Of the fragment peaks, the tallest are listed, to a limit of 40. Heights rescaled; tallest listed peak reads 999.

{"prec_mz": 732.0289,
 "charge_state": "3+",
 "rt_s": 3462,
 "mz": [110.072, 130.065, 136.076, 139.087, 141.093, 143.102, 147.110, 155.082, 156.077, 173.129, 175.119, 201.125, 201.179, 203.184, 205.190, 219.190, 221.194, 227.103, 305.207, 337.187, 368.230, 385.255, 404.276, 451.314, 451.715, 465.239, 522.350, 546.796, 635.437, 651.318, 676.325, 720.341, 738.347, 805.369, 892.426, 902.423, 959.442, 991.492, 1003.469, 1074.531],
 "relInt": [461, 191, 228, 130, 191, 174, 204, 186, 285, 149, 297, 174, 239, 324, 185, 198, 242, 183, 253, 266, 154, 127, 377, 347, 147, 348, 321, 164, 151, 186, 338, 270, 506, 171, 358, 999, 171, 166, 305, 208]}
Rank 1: [iTRAQ8plex]-C[Carbamidomethyl]WSPGVTVTPEMC[Carbamidomethyl]PIR
Conf.: 0.99
Modified residues: an iTRAQ 8-plex tag on the N-terminus, carbamidomethylation on C1 and carbamidomethylation on C13; Elemental formula: C88[13C]7H152N25[15N]O27S3; Theoretical neutral mass: 2193.0688 Da; Precursor mass error: -1.8 ppm; Backbone bonds with an ion: 11 of 15; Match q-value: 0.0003
Marked peaks: 175.119 is y1, 385.255 is y3, 676.325 is y5, 805.369 is y6, 902.423 is y7, 451.715 is y7^2, 1003.469 is y8, 465.239 is b1, 651.318 is b2, 738.347 is b3, 892.426 is b5, 991.492 is b6, 368.230 is y3-NH3, 720.341 is b3-H2O, 1074.531 is b7-H2O, 155.082 is int PG, 173.129 is int VT-CO, 201.125 is int VT, 227.103 is int PE

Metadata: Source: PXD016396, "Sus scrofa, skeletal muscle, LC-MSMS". The sample derives from Sus scrofa domesticus. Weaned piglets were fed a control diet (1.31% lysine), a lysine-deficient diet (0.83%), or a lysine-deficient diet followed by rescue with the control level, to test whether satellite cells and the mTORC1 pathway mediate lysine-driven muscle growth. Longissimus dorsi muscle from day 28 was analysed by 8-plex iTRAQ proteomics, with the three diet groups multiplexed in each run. Recorded for this sample: run type: fraction series; strain: Duroc x Landrace x Large White crossbred; material: longissimus dorsi skeletal muscle; multiplexed diets: control (1.31% lysine), lysine deficiency (0.83% lysine), lysine rescue, pooled reference; fraction: 8. Proteolysis: trypsin. Recorded with HCD fragmentation (instrument: Orbitrap Fusion).